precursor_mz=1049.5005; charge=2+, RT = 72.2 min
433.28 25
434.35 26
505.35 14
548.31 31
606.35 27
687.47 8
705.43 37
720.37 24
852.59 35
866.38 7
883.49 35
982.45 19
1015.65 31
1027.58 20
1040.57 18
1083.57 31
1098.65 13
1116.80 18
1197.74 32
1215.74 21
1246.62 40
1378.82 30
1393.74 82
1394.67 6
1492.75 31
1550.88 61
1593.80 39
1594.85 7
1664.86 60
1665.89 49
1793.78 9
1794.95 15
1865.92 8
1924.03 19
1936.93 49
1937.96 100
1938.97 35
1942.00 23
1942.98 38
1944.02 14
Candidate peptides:
- [+304.2071]-EATVFYTVYGDDEER 99%
Modifications: a TMTpro tag on the N-terminus
Molecular formula: C87[13C]7H137N19[15N]2O33
Calculated monoisotopic mass: 2096.9863 Da
Precursor mass error: +0.1 ppm
Share of listed intensity explained: 71%
Cleavages seen: 13 of 14
Protein match: Ribosome-binding factor A (rbfA, A0A5P2BH59)
Residues: 48-62
Species: Streptomyces venezuelae
Stretches of unproven order: G10-D11
Marked peaks:
ion	m/z
y3	433.28
b1	434.35
b2	505.35
y4	548.31
b3	606.35
b4-H2O	687.47
b4	705.43
y6	720.37
b5	852.59
y7-NH3	866.38
y7	883.49
y8	982.45
b6	1015.65
precursor-H2O 2+	1040.57
y9	1083.57
b7-H2O	1098.65
b7	1116.80
b8-H2O	1197.74
b8	1215.74
y10	1246.62
b9	1378.82
y11	1393.74
y11 M+1	1394.67
y12	1492.75
b11	1550.88
y13	1593.80
y13 M+1	1594.85
y14	1664.86
b13	1794.95
b14	1924.03

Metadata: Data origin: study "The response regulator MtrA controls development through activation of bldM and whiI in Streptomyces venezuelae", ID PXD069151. The sample is from Streptomyces venezuelae. Sample details: strain: NRRL B-65442; material: mycelium from agar colonies; time: 5 days; mixed channels: wild type and mtrA deletion, each on MYM agar and R2YE agar; genome: NZ_CP018074.1. Digestion was done with trypsin. Fragmentation was carried out by CID, with Orbitrap Eclipse as the instrument. The fragment scans are low resolution (about ±0.5 m/z).